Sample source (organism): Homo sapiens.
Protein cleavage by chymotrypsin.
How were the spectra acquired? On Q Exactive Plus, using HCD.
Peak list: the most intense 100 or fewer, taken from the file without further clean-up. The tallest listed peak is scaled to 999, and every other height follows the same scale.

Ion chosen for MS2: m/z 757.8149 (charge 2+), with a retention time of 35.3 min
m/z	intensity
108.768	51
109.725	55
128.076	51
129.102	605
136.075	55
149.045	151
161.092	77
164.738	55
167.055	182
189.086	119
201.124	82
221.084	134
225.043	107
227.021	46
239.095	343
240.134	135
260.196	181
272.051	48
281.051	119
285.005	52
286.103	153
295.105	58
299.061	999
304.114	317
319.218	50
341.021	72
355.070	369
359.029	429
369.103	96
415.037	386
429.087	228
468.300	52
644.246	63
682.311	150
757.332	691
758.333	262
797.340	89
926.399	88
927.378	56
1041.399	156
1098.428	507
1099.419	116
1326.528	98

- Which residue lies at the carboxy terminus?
  That is tyrosine (Y).

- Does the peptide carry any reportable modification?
  Yes. To report: deamidation on N8.

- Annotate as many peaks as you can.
  682.311: y6 | 797.340: y7 | 926.399: y8 | 1041.399: y9 | 1098.428: y10 | 1326.528: y12 | 189.086: b2 | 304.114: b3 | 286.103: b3-H2O | 161.092: a2 | 136.075: Imm-Y

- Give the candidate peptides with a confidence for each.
  TSDLGDEN(+0.98)ERASGY
Match probability: 98%

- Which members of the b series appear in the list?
  b2 and b3.

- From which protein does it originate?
  Serine hydrolase RBBP9 (RBBP9, O75884), residues 100 to 113.

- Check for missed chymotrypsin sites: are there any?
  The enzyme failed to cut after L4, giving a count of 1.

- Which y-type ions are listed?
  y6, y7, y8, y9, y10 and y12.